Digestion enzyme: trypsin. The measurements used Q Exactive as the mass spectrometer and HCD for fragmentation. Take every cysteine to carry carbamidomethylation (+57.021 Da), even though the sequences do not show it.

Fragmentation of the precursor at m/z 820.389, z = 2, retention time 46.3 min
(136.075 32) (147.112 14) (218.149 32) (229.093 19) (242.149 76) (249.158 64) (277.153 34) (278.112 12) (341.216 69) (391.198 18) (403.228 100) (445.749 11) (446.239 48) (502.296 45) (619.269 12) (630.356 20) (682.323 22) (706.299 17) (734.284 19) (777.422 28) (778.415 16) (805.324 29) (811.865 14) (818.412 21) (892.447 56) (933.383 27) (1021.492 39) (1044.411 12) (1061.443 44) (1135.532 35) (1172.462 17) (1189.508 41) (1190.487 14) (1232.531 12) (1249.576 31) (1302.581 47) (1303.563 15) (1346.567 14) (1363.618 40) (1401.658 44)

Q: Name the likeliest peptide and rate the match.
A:
  IYNNNEDFQVGQAK (0.99)

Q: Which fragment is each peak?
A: y1 147.112; y2 218.149; y4 403.228; y5 502.296; y6 630.356; y7 777.422; y8 892.447; y9 1021.492; y10 1135.532; y11 1249.576; y12 1363.618; b2 277.153; b3 391.198; a2 249.158; p-NH3++ 811.865; internal NN 229.093; internal YN 278.112; Imm-Y 136.075

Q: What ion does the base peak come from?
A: At m/z 403.228 the ion is y4, which denotes the last 4 residues (GQAK), charge 1+.

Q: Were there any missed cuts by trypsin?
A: No missed sites.